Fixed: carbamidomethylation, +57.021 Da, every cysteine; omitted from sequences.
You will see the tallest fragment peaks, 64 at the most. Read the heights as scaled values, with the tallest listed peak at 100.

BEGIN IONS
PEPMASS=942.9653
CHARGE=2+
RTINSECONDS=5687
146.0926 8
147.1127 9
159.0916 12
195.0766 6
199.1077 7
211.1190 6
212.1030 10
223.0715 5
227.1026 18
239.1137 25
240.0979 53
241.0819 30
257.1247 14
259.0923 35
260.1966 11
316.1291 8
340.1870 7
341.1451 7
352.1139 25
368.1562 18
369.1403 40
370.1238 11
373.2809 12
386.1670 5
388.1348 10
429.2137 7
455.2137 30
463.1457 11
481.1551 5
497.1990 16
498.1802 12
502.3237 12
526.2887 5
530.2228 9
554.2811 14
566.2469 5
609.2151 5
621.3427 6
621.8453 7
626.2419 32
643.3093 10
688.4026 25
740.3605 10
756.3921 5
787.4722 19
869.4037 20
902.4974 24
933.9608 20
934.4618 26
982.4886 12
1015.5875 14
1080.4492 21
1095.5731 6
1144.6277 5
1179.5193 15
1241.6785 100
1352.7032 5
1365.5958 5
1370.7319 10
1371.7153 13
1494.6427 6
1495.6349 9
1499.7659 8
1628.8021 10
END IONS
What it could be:
1. QQEEEPEIDVWELLK [firm]
Elemental formula: C84H129N19O30 | Theoretical neutral mass: 1883.9153 Da | Mass error: +0.4 ppm | Explained intensity: 83% | Cleavages seen: 13 of 14 | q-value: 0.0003 | Order not fixed by the main ion series: none
Fragment ions: y1 = 147.1127, W immonium = 159.0916, int(EP-CO) = 199.1077, int(EP) = 227.1026, b2-H2O = 239.1137, b2-NH3 = 240.0979, int(EE-H2O) = 241.0819, b2 = 257.1247, int(EE) = 259.0923, y2 = 260.1966, int(WE) = 316.1291, int(PEI) = 340.1870, b3-H2O = 368.1562, b3-NH3 = 369.1403, int(EEE-H2O) = 370.1238, y3 = 373.2809, b3 = 386.1670, int(EEE) = 388.1348, int(WEL) = 429.2137, int(PEID) = 455.2137, b4-H2O = 497.1990, b4-NH3 = 498.1802, y4 = 502.3237, int(DVWE) = 530.2228, int(PEIDV) = 554.2811, y10²⁺ = 621.3427, y10²⁺ 13C = 621.8453, b5-H2O = 626.2419, y5 = 688.4026, int(PEIDVW) = 740.3605, y6 = 787.4722, y7 = 902.4974, precursor-H2O²⁺ = 933.9608, precursor-H2O²⁺ 13C = 934.4618, y8 = 1015.5875, b9-H2O = 1080.4492, y9 = 1144.6277, b10-H2O = 1179.5193, y10 = 1241.6785, y11-H2O = 1352.7032, b11-H2O = 1365.5958, y11 = 1370.7319, b12-H2O = 1494.6427, b12-NH3 = 1495.6349, y12 = 1499.7659, y13 = 1628.8021

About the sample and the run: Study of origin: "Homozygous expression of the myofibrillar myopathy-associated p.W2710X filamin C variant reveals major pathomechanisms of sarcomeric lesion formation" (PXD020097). Sampled organism(s): Mus musculus. Experimental condition: material: soleus muscle fiber sarcoplasm, laser-microdissected; extract: tryptic digest. The peptides result from digestion with trypsin. Recorded on Q Exactive.